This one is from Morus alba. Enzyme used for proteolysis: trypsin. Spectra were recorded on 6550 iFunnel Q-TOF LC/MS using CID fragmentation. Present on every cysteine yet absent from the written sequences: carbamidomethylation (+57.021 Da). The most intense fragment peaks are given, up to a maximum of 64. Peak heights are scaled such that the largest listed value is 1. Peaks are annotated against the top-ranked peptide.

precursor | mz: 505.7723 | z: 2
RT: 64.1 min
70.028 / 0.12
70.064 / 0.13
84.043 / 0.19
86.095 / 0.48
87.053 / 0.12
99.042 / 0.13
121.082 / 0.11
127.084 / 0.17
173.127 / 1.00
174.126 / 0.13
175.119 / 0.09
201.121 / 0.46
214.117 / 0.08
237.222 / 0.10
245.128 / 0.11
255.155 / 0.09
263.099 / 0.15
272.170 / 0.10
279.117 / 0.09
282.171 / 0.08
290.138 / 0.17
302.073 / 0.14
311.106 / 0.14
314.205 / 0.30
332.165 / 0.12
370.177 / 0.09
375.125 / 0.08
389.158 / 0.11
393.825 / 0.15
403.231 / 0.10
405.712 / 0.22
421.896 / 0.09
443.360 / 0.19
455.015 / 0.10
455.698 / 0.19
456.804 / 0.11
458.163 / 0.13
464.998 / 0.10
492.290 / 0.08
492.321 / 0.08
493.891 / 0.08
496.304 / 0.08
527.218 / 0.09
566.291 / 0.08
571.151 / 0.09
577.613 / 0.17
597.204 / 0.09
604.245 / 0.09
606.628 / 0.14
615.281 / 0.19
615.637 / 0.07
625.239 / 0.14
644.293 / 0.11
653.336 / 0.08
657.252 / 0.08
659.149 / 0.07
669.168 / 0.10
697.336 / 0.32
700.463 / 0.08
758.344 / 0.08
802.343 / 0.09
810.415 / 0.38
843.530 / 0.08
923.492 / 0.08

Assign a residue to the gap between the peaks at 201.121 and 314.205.
Measured gap 113.084 versus residue mass 113.084: a match to leucine or isoleucine (L/I).

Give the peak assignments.
m/z 175.119: y1
m/z 403.231: y3
m/z 566.291: y4
m/z 697.336: y5
m/z 810.415: y6
m/z 405.712: y6++
m/z 923.492: y7
m/z 201.121: b2
m/z 314.205: b3
m/z 173.127: a2
m/z 86.095: immonium L/I

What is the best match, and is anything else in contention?
  SIIMYLDR, secure, 99%

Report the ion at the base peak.
m/z 173.127 is a2: the first 2 residues (SI), charge 1+, minus CO.